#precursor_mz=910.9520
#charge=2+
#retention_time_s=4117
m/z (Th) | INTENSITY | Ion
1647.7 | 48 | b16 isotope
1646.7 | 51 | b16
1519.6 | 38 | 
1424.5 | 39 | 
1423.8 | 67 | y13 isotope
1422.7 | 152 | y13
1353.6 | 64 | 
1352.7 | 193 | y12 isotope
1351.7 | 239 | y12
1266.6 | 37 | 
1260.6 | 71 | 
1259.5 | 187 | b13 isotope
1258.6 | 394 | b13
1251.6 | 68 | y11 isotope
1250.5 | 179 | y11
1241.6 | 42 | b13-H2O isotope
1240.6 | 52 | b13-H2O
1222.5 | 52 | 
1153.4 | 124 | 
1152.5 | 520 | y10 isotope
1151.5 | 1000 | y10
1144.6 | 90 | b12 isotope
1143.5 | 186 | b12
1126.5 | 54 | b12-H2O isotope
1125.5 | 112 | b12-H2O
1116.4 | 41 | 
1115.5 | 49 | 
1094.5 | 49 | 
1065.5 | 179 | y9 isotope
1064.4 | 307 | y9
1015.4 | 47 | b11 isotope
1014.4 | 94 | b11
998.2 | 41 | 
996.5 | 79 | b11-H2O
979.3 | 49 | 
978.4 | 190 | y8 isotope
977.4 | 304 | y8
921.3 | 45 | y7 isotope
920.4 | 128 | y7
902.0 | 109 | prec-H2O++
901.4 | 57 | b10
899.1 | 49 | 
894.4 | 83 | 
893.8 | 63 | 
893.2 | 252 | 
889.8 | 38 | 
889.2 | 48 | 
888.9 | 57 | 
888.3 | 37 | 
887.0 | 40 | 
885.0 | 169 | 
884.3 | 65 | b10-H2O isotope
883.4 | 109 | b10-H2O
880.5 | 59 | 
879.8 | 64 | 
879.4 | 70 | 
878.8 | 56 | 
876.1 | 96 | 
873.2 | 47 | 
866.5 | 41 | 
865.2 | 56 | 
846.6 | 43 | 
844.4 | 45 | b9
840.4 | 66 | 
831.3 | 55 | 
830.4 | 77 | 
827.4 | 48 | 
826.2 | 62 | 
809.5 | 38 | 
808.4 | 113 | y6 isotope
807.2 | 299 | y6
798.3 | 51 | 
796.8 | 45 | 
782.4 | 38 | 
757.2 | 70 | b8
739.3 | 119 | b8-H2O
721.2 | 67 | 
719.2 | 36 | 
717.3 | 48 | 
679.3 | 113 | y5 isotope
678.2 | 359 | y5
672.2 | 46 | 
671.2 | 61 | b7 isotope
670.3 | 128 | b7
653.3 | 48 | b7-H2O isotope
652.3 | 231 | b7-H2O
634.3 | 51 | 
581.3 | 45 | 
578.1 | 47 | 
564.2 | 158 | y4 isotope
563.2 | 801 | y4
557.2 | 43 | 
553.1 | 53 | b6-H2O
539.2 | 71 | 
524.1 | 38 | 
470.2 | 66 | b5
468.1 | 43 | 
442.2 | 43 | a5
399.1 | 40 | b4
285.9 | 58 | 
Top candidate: LGDIATVSSGLEDPYQR
How sure: high
PTMs: none
Molecular formula: C78H125N21O29
Monoisotopic mass: 1819.8952 Da
Explained intensity: 72%
Bonds covered: 11 of 16
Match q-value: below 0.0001
Measured neutral mass: 1819.889 Da

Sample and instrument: Organism(s): Rhizobium cf. leguminosarum. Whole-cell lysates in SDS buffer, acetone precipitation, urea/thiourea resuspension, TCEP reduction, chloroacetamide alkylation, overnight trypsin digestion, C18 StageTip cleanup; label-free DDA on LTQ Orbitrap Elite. Sample details: material: whole cell lysate; treatment: sulfoquinovose. The digest was prepared with trypsin. The measurements used LTQ Orbitrap Elite as the mass spectrometer and CID for fragmentation. The fragment scans are low resolution (about ±0.5 m/z).